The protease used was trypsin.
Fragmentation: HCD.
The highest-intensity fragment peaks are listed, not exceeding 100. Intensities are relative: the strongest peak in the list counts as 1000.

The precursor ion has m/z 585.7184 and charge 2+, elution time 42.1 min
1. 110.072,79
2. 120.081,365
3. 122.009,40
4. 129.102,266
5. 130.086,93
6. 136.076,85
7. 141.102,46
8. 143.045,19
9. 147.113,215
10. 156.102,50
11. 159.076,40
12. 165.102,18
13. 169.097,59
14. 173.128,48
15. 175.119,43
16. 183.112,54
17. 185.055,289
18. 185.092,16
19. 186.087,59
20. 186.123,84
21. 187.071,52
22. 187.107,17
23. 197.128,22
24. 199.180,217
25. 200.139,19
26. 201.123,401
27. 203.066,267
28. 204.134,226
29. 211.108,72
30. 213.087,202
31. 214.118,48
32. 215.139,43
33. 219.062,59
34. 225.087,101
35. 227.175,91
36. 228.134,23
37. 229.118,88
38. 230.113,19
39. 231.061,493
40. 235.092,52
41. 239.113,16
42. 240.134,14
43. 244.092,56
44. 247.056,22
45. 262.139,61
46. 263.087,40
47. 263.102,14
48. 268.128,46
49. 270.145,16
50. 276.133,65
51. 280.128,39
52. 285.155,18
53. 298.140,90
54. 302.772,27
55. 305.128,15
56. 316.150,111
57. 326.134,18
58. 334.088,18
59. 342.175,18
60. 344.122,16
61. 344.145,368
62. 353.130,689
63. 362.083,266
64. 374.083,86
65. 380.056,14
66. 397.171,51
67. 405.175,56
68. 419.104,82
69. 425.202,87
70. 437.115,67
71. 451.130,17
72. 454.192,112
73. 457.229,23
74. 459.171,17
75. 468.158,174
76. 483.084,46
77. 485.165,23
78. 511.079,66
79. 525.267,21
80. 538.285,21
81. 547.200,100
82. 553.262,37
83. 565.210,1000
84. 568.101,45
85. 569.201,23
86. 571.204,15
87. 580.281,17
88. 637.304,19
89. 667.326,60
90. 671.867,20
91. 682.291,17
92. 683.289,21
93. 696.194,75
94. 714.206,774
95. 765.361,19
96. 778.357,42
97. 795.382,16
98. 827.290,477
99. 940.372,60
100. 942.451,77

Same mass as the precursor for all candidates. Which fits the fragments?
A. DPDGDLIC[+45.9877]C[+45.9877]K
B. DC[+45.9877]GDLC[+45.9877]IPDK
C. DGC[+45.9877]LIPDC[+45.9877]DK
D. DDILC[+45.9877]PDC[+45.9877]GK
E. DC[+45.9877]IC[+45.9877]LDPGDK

D (DDILC[+45.9877]PDC[+45.9877]GK).

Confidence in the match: high
Fragment ions: 129.10 y1-H2O; 130.09 y1-NH3; 147.11 y1; 185.09 internal-PD-CO; 186.12 y2-H2O; 187.11 y2-NH3; 199.18 internal-IL-CO; 201.12 internal-DI-CO; 203.07 a2; 204.13 y2; 213.09 internal-PD; 219.06 internal-C[+45.9877]P-CO; 227.18 internal-IL; 229.12 internal-DI; 231.06 b2; 235.09 internal-LC[+45.9877]-CO; 247.06 internal-C[+45.9877]P; 263.09 internal-LC[+45.9877]; 316.15 a3; 326.13 b3-H2O; 344.15 b3; 353.13 y3; 362.08 internal-C[+45.9877]PD; 419.10 internal-PDC[+45.9877]G; 451.13 y4-NH3; 457.23 b4; 468.16 y4; 511.08 internal-C[+45.9877]PDC[+45.9877]; 547.20 y5-H2O; 565.21 y5; 696.19 y6-H2O; 714.21 y6; 827.29 y7; 940.37 y8